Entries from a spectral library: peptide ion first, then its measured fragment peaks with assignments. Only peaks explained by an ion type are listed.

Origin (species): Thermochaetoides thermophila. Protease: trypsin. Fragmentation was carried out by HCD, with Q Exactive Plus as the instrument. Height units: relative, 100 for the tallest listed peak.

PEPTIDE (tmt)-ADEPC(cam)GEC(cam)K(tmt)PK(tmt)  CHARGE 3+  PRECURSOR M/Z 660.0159
230.169 | 100 "whole tag"
301.206 | 33 "b1"
416.233 | 61 "b2"
473.327 | 68 "y2"
495.809 | 20 "y4^2+"
545.275 | 48 "b3"
717.384 | 69 "y8^2+"
753.360 | 39 "b9^2+"
781.906 | 46 "y9^2+"
839.416 | 20 "y10^2+"
Confidence in the match: 99%

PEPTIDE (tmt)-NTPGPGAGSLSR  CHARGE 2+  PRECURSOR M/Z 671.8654
175.119 | 18 "y1"
230.170 | 26 "whole tag"
245.124 | 9 "y2-NH3"
316.217 | 7 "a1"
344.212 | 34 "b1"
417.264 | 21 "a2"
445.260 | 45 "b2"
599.334 | 14 "b4"
662.861 | 36 "p-H2O^2+"
663.360 | 41 "p-H2O^2+ M+1"
744.400 | 8 "y8"
753.408 | 5 "b6"
801.412 | 9 "y9"
824.444 | 8 "b7"
881.459 | 12 "b8"
898.472 | 100 "y10"
950.487 | 5 "b9-H2O"
968.496 | 9 "b9"
999.519 | 22 "y11"
1081.583 | 6 "b10"
1168.605 | 8 "b11"
Confidence in the match: 99%

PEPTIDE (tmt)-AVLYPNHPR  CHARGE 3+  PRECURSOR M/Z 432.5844
110.071 | 16 "immonium H"
136.075 | 89 "immonium Y"
175.118 | 13 "y1"
205.118 | 3 "y3^2+"
212.102 | 4 "int. PN"
230.169 | 8 "whole tag"
252.108 | 4 "int. NH"
255.144 | 9 "y2-NH3"
272.171 | 28 "y2"
273.211 | 4 "a1"
301.206 | 23 "b1"
302.152 | 7 "y5-NH3^2+"
310.666 | 9 "y5^2+"
349.161 | 8 "int. PNH"
372.279 | 12 "a2"
400.274 | 93 "b2"
409.229 | 15 "y3"
485.363 | 11 "a3"
506.246 | 7 "y4-NH3"
513.358 | 100 "b3"
523.272 | 23 "y4"
603.298 | 18 "y5-NH3"
620.325 | 76 "y5"
648.427 | 6 "a4"
676.421 | 20 "b4"
783.387 | 6 "y6"
887.516 | 3 "b6"
Confidence in the match: 99%

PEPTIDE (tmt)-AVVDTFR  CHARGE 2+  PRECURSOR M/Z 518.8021
112.087 | 3 "immonium R-NH3"
120.081 | 21 "immonium F"
158.092 | 9 "y1-NH3"
175.119 | 38 "y1"
230.170 | 21 "whole tag"
273.212 | 6 "a1"
301.207 | 17 "b1"
305.160 | 11 "y2-NH3"
322.187 | 5 "y2"
372.280 | 5 "a2"
400.275 | 20 "b2"
406.207 | 4 "y3-NH3"
423.234 | 89 "y3"
499.344 | 15 "b3"
509.798 | 8 "p-H2O^2+"
521.233 | 3 "y4-NH3"
538.261 | 4 "y4"
614.370 | 100 "b4"
637.330 | 7 "y5"
687.422 | 3 "a5"
697.408 | 8 "b5-H2O"
715.418 | 31 "b5"
736.399 | 11 "y6"
834.493 | 5 "a6"
862.491 | 7 "b6"
Confidence in the match: 99%

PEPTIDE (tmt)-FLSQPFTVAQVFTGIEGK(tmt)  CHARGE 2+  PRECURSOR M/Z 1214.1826
230.170 | 42 "whole tag"
346.175 | 6 "int. PFT"
349.243 | 12 "a1"
376.275 | 12 "y1"
377.237 | 39 "b1"
433.296 | 43 "y2"
462.327 | 9 "a2"
490.321 | 37 "b2"
559.343 | 8 "b3-H2O"
562.338 | 28 "y3"
577.353 | 46 "b3"
644.339 | 6 "int. PFTVAQ"
675.422 | 9 "y4"
677.417 | 32 "a4"
687.401 | 25 "b4-H2O"
705.412 | 100 "b4"
732.444 | 33 "y5"
833.492 | 33 "y6"
921.540 | 6 "a6"
949.532 | 19 "b6"
980.559 | 50 "y7"
1032.570 | 6 "b7-H2O"
1050.580 | 25 "b7"
1079.627 | 23 "y8"
1131.639 | 10 "b8-H2O"
1149.648 | 20 "b8"
1190.663 | 6 "y9-NH3"
1205.180 | 10 "p-H2O^2+"
1205.677 | 29 "p-NH3^2+"
1207.685 | 18 "y9"
1220.686 | 15 "b9"
1278.723 | 35 "y10"
1348.743 | 12 "b10"
1377.789 | 11 "y11"
1447.812 | 7 "b11"
1478.839 | 7 "y12"
Confidence in the match: 99%